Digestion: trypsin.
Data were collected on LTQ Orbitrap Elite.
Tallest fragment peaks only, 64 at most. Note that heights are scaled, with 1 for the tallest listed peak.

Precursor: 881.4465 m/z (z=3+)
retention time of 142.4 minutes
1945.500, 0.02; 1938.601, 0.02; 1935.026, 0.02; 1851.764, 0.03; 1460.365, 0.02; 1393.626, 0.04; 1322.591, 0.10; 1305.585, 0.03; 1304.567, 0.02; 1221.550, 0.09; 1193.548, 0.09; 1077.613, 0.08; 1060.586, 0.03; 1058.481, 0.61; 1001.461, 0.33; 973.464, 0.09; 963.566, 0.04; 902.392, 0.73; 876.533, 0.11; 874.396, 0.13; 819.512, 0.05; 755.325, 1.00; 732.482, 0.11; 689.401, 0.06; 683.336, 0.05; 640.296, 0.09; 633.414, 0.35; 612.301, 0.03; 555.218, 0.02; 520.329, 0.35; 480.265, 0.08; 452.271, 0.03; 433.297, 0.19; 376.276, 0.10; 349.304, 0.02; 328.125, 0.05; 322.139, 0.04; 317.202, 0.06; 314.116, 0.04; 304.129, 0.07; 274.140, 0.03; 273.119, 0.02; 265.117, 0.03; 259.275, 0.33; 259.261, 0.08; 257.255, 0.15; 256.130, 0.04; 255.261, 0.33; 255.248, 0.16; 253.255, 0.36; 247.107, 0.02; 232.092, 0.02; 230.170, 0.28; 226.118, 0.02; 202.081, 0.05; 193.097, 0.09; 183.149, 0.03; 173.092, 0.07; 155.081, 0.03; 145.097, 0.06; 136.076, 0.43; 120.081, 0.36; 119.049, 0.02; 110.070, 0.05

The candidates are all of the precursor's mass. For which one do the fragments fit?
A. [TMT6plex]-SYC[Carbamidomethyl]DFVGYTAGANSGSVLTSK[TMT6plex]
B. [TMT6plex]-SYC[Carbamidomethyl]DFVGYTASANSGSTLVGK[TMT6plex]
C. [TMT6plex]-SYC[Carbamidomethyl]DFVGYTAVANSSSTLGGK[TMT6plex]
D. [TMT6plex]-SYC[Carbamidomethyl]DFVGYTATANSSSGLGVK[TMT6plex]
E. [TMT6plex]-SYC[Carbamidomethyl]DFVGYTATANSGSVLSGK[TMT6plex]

Answer: E

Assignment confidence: 0.99
Assigned peaks: {"y1": 376.276, "y2": 433.297, "y3": 520.329, "y4": 633.414, "y5": 732.482, "y6": 819.512, "y7": 876.533, "y8": 963.566, "y9": 1077.613, "b1": 317.202, "b2": 480.265, "b3": 640.296, "b4": 755.325, "b5": 902.392, "b6": 1001.461, "b7": 1058.481, "b8": 1221.550, "b9": 1322.591, "b10": 1393.626, "y9-NH3": 1060.586, "a2": 452.271, "a3": 612.301, "a5": 874.396, "a6": 973.464, "a8": 1193.548, "int TA-CO": 145.097, "int TA-H2O": 155.081, "int TA": 173.092, "int NS": 202.081, "int SGS": 232.092, "int YT-H2O": 247.107, "int TAT-H2O": 256.130, "int YT": 265.117, "int ANS": 273.119, "int TAT": 274.140, "int GYT-H2O": 304.129, "int GYT": 322.139, "immonium F": 120.081, "immonium Y": 136.076, "tag ion": 230.170}